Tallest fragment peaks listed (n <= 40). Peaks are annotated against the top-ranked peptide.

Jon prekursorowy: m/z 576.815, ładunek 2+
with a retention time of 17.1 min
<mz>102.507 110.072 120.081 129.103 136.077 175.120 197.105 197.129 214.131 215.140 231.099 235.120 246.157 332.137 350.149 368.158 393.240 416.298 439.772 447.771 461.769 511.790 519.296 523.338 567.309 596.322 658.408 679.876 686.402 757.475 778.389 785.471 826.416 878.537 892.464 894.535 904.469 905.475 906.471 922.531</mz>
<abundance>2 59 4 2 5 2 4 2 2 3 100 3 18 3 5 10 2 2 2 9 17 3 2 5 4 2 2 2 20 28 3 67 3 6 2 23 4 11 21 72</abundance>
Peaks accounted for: 231.099 [y2 +PD], 368.158 [y3 +H], 826.416 [y7], 214.131 [b2 +GR], 523.338 [b5 +LPV], 686.402 [b6 +Y], 785.471 [b7 +V], 393.240 [b7++], 922.531 [b8 +H], 461.769 [b8++], 350.149 [y3-H2O], 197.105 [b2-NH3], 658.408 [a6], 757.475 [a7], 894.535 [a8], 197.129 [PV internal], 235.120 [HP internal], 596.322 [PVYVH internal], 110.072 [imm H], 136.077 [imm Y]
Potential peptides: {"GRLPVYVHPD": "confident, 99%"}
Calculated mass: 1151.6087 Da; Cleavages seen: 6 of 9; Cleavage: one end was not made by the enzyme; Order taken from the database: G1-R2, P4-V5, P9-D10

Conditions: Sample species: Desulfofundulus sp. TPOSR. The sample: strain: TPOSR (DSM 110707); genome: GCF_011393055.1; material: cells; time: mid-exponential phase. Protease: trypsin. These are HCD spectra acquired on Orbitrap Exploris 480.